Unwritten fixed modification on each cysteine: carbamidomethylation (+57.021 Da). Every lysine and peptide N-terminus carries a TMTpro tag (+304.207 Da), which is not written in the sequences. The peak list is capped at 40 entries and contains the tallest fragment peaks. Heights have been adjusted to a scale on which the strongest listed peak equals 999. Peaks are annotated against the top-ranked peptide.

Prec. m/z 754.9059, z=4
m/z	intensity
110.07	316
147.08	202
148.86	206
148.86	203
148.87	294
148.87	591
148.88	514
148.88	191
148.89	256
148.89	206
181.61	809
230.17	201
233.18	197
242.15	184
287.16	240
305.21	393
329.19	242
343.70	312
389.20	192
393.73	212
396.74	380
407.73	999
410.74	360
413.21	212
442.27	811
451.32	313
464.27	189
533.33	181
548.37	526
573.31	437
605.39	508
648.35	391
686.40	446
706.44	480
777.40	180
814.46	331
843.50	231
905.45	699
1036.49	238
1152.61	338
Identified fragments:
451.32,y1
548.37,y2
605.39,y3
706.44,y4
843.50,y5
442.27,b1
573.31,b2
287.16,b2²⁺
686.40,b3
343.70,b3²⁺
814.46,b4
407.73,b4²⁺
464.27,b5²⁺
242.15,internal LQ
110.07,immonium H
305.21,cleaved tag
Proposed sequence: HMLQLQCNAQAMTTIQHTGPK, probable, 90%
PTMs: only the fixed ones
Formula: C116[13C]14H216N34[15N]4O37S3
Precursor mass error: +8.1 ppm
Share of listed intensity explained: 47%
Bonds covered: 10 of 20
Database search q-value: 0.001
Neutral mass: 3015.594 Da
Order taken from the database: Q6-Q16

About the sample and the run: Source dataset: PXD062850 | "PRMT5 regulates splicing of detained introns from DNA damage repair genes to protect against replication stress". Origin (species): Homo sapiens. Recorded for this sample: material: Merkel cell carcinoma cells. enzyme=trypsin. Tandem mass spectra were obtained on Orbitrap Eclipse by means of HCD fragmentation.